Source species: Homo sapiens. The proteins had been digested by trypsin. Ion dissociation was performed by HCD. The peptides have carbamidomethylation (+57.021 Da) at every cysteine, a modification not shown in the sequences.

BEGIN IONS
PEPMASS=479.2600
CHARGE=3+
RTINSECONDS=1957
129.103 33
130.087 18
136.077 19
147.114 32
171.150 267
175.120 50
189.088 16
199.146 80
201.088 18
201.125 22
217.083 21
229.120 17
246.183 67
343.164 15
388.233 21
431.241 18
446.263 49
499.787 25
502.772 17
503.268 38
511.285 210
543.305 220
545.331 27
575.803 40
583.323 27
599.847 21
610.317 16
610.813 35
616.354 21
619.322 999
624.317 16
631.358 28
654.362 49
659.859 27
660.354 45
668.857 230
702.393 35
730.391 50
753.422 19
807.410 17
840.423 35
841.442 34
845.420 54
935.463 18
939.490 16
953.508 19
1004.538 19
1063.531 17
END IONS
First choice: VVSEYRASLQQR
Confidence: 0.90
Modifications: none | Error: +0.2 ppm | Protein match: Protrudin (ZFYVE27, Q5T4F4) | Residues: 222-233 | Measured neutral mass: 1434.758 Da
Annotation: Imm-Y at 136.077, a2 at 171.150, y1 at 175.120, internal-SE-CO at 189.088, b2 at 199.146, internal-SL at 201.125, internal-SE at 217.083, y3 at 431.241, y8-NH3^2 at 502.772, y8^2 at 511.285, y9^2 at 575.803, y10-H2O^2 at 610.317, y10-NH3^2 at 610.813, y10^2 at 619.322, y5 at 631.358, y11^2 at 668.857, y6 at 702.393, y8-NH3 at 1004.538